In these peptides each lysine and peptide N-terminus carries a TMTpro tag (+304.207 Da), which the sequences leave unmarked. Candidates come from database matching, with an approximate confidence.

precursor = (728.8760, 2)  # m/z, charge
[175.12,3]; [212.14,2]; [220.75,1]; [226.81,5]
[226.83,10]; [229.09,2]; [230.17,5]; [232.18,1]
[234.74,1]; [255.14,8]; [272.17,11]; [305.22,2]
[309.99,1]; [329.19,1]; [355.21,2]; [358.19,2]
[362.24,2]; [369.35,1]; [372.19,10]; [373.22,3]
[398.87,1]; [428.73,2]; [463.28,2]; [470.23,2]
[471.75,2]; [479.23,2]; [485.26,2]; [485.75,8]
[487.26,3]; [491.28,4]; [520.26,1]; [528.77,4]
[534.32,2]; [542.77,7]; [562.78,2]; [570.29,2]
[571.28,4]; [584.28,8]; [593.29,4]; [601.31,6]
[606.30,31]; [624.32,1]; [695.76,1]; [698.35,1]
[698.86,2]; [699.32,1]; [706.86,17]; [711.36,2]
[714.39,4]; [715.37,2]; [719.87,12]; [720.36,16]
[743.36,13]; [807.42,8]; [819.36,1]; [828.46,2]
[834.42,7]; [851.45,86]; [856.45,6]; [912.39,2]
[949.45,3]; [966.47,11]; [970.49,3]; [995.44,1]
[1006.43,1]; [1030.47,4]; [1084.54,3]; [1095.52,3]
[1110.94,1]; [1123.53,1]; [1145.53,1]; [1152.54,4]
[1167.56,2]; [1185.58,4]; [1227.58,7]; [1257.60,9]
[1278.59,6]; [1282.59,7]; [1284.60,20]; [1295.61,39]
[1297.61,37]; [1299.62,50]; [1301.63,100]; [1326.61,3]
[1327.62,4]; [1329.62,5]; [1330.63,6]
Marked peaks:
175.12 y(1)
229.09 internal-NN
255.14 y(2)-NH3
272.17 y(2)
305.22 whole tag
355.21 y(3)-H2O
362.24 b(1)
373.22 y(3)
428.73 b(5)++
463.28 a(2)
470.23 y(4)-NH3
479.23 internal-HINN
485.75 b(6)++
487.26 y(4)
491.28 b(2)
542.77 b(7)++
584.28 y(5)-NH3
593.29 b(8)++
601.31 y(5)
606.30 b(3)
714.39 y(6)
715.37 a(4)
719.87 precursor-H2O++
720.36 precursor-NH3++
743.36 b(4)
828.46 a(5)
834.42 y(7)-NH3
851.45 y(7)
856.45 b(5)
949.45 y(8)-NH3
966.47 y(8)
970.49 b(6)
1084.54 b(7)
1095.52 y(9)
1185.58 b(8)
Proposed peptide: GEDHINNTPR (confidence 99%)
Molecular formula: C54[13C]7H98N18[15N]2O21
Error: -1.1 ppm
Intensity explained: 41%
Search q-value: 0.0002
Precursor neutral mass: 1455.737 Da
Order not fixed by the main ion series: none

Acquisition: Proteins were subjected to digestion with trypsin. Spectrometer: Orbitrap Fusion Lumos.